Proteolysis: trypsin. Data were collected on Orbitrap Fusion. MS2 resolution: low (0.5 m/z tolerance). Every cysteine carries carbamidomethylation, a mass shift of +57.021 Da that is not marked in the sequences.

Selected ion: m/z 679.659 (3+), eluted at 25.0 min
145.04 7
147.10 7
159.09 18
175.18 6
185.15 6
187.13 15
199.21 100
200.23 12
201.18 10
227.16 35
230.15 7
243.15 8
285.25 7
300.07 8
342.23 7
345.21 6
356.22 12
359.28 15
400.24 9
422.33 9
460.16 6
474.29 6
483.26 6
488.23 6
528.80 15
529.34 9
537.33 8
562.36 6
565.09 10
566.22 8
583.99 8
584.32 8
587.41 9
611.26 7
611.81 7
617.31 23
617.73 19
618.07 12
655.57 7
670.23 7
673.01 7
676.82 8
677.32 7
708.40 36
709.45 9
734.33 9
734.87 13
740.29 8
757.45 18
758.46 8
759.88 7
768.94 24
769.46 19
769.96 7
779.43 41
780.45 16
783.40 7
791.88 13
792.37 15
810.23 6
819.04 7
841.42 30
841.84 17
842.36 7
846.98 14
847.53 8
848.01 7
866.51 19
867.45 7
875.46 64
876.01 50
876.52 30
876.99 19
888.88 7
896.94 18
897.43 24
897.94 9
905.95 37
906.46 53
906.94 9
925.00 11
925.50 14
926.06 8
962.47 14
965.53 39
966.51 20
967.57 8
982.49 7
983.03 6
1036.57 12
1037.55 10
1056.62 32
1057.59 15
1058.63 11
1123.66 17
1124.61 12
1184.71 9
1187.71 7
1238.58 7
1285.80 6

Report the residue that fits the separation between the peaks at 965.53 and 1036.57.
The step is 71.04; alanine (A) has residue mass 71.04 and matches it.

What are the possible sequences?
1. IIEVDDNDSAWAGNDFKK [firm]

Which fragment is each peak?
- y1 +K, 147.10
- y3 +FK, 422.33
- y4 +D, 537.33
- y6 +GN, 708.40
- y7 +A, 779.43
- y8 +W, 965.53
- y8^2, 483.26
- y9 +A, 1036.57
- y10 +S, 1123.66
- y10^2, 562.36
- y11 +D, 1238.58
- y12^2 +N, 676.82
- y13^2 +D, 734.33
- y14^2 +D, 791.88
- y15^2 +V, 841.42
- y16^2 +E, 905.95
- y17^2 +I, 962.47
- b2 +II, 227.16
- b3 +E, 356.22
- y16-H2O^2, 896.94
- a2, 199.21
- W immonium, 159.09
- y6 M+1, 709.45
- y7 M+1, 780.45
- y8 M+1, 966.51
- y10 M+1, 1124.61

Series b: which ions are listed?
b2 and b3.

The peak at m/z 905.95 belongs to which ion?
The ion observed at m/z 905.95 is y16^2. It represents the last 16 residues (EVDDNDSAWAGNDFKK), charge 2+.

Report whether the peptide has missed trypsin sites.
missed=1; after K17.

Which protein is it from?
Uncharacterized protein (Nmar_0195, A9A1X0), residues 24 to 41.